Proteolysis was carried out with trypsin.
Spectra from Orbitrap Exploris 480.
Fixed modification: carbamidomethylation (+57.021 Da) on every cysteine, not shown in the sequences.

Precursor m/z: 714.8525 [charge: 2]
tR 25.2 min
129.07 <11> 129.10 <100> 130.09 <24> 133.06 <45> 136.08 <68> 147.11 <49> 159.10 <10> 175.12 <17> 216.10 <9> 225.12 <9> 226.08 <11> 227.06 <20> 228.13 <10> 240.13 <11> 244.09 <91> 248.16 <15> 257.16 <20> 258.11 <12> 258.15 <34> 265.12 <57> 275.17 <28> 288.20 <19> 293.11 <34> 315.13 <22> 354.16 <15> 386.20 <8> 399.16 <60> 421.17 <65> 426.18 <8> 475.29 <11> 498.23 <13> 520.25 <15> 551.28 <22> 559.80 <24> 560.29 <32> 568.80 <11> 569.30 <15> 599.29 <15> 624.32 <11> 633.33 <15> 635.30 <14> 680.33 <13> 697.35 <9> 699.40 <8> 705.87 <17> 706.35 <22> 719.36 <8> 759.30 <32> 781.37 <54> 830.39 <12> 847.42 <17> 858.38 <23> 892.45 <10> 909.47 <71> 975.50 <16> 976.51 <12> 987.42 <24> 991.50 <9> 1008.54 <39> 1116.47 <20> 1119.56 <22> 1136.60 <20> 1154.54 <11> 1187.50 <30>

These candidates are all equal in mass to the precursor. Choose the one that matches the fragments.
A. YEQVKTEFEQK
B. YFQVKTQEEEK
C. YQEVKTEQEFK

Option A. Matching the b and y ions to the spectrum gives 14 for A, 3 for B and 10 for C.

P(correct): 99%
Fragment matches:
- 129.10: y1-H2O
- 130.09: y1-NH3
- 136.08: imm Y
- 147.11: y1
- 228.13: internal QV
- 257.16: y2-H2O
- 258.11: internal EQ
- 258.15: y2-NH3
- 265.12: a2
- 275.17: y2
- 293.11: b2
- 386.20: y3-H2O
- 421.17: b3
- 520.25: b4
- 551.28: y4
- 559.80: y9-H2O++
- 560.29: y9-NH3++
- 568.80: y9++
- 624.32: y10-H2O++
- 633.33: y10++
- 680.33: y5
- 706.35: parent-NH3++
- 781.37: y6
- 892.45: y7-NH3
- 909.47: y7
- 991.50: y8-NH3
- 1008.54: y8
- 1119.56: y9-NH3
- 1136.60: y9
- 1154.54: b9